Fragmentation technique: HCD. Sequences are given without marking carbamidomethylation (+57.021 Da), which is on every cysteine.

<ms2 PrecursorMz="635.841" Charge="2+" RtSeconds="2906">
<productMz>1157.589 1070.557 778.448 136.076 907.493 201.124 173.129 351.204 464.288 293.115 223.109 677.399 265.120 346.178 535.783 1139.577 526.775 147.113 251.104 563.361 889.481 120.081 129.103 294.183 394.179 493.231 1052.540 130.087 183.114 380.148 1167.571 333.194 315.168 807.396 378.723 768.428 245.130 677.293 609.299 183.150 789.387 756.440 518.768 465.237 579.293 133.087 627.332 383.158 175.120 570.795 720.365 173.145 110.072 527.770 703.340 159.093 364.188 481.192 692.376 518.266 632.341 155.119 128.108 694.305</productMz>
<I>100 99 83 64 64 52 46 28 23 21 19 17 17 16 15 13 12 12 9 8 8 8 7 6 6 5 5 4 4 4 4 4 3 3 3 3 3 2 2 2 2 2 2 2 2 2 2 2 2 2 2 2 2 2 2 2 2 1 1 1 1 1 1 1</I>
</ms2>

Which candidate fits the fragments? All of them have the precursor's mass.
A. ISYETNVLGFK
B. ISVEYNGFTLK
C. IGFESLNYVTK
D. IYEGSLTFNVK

A, ISYETNVLGFK.

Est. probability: 99%
Fragment matches: [(120.081, "F immonium"), (129.103, "y1-H2O"), (130.087, "y1-NH3"), (136.076, "Y immonium"), (147.113, "y1"), (173.129, "a2"), (183.114, "b2-H2O"), (201.124, "b2"), (223.109, "SY-CO internal"), (251.104, "SY internal"), (265.120, "YE-CO internal"), (293.115, "YE internal"), (294.183, "y2"), (315.168, "TNV internal"), (333.194, "y3-H2O"), (346.178, "b3-H2O"), (351.204, "y3"), (364.188, "b3"), (380.148, "SYE internal"), (464.288, "y4"), (465.237, "a4"), (481.192, "SYET internal"), (493.231, "b4"), (526.775, "y9-H2O 2+"), (535.783, "y9 2+"), (563.361, "y5"), (579.293, "y10 2+"), (627.332, "parent-NH3 2+"), (677.399, "y6"), (778.448, "y7"), (789.387, "b7-H2O"), (807.396, "b7"), (889.481, "y8-H2O"), (907.493, "y8"), (1052.540, "y9-H2O"), (1070.557, "y9"), (1139.577, "y10-H2O"), (1157.589, "y10")]